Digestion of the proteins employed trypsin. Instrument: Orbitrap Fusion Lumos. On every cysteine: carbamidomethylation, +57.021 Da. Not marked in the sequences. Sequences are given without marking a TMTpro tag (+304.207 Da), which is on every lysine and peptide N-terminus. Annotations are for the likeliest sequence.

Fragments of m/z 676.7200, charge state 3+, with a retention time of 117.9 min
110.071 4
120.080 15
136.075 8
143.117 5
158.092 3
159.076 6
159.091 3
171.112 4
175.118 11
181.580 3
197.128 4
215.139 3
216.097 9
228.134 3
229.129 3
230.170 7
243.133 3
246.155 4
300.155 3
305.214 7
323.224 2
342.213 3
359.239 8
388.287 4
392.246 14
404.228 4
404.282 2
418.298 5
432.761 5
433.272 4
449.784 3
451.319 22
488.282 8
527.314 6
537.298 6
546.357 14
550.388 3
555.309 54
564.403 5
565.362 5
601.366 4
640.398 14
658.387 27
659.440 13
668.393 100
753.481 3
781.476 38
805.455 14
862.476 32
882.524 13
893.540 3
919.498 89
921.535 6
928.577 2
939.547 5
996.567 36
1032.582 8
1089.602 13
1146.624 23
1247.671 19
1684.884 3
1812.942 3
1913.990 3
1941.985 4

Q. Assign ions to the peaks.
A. imm. F 120.080, imm. Y 136.075, int(GL-CO) 143.117, y1-NH3 158.092, int(TG) 159.076, int(GL) 171.112, y1 175.118, int(IT-H2O) 197.128, int(IT) 215.139, int(TGG) 216.097, int(GGL) 228.134, y2-NH3 229.129, int(LE) 243.133, y2 246.155, int(GLE) 300.155, whole tag 305.214, y3-NH3 342.213, y3 359.239, b1 392.246, y4 488.282, a2 527.314, b2-H2O 537.298, b2 555.309, y5 601.366, a3 640.398, y6 658.387, b3 668.393, a4 753.481, b4 781.476, y7 805.455, y8 862.476, b5 882.524, y9 919.498, b6-H2O 921.535, b6 939.547, b7 996.567, y10 1032.582, y11 1089.602, y12 1146.624, y13 1247.671

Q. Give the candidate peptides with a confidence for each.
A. SYIITGGLGGFGLELAR
Confidence: 0.99

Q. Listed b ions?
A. b1, b2, b3, b4, b5, b6 and b7.

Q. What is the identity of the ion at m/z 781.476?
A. At m/z 781.476 the ion is b4, which denotes the first 4 residues (SYII), charge 1+.

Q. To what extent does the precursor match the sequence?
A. The error is +0.3 ppm relative to the theoretical m/z of 676.7198.